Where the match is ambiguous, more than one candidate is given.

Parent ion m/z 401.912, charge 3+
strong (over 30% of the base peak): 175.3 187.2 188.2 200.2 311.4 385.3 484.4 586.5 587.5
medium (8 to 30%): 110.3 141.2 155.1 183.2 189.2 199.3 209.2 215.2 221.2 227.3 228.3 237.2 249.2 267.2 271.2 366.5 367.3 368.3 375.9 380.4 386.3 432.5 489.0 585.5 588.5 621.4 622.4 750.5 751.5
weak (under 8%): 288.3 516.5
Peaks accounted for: 175.3 -> y1 +R, 288.3 -> y2 +I, 385.3 -> y3 +P, 484.4 -> y4 +V, 621.4 -> y5 +H, 311.4 -> y5++, 750.5 -> y6 +E, 375.9 -> y6++, 432.5 -> y7++ +L, 489.0 -> y8++ +L, 271.2 -> y2-NH3, 368.3 -> y3-NH3, 200.2 -> a2, 386.3 -> y3 isotope, 622.4 -> y5 isotope, 751.5 -> y6 isotope
Ranked matches:
  NLLLEHVPIR (99%)
PTMs: none; Molecular formula: C55H94N16O14; Calculated monoisotopic mass: 1202.7135 Da; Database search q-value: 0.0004; Precursor neutral mass: 1202.714 Da; Residues the ladder does not order: N1-L2

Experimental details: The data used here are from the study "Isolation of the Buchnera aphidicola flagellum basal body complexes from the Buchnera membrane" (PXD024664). The sample was sourced from Buchnera aphidicola str. APS (Acyrthosiphon pisum). Sample conditions: strain: APS (symbiont of Acyrthosiphon pisum); material: Buchnera cells isolated from pea aphids; host: Acyrthosiphon pisum line LSR1, 4th instar. The digestion used trypsin. Instrument | Orbitrap Fusion. MS2 resolution: low (0.5 m/z tolerance).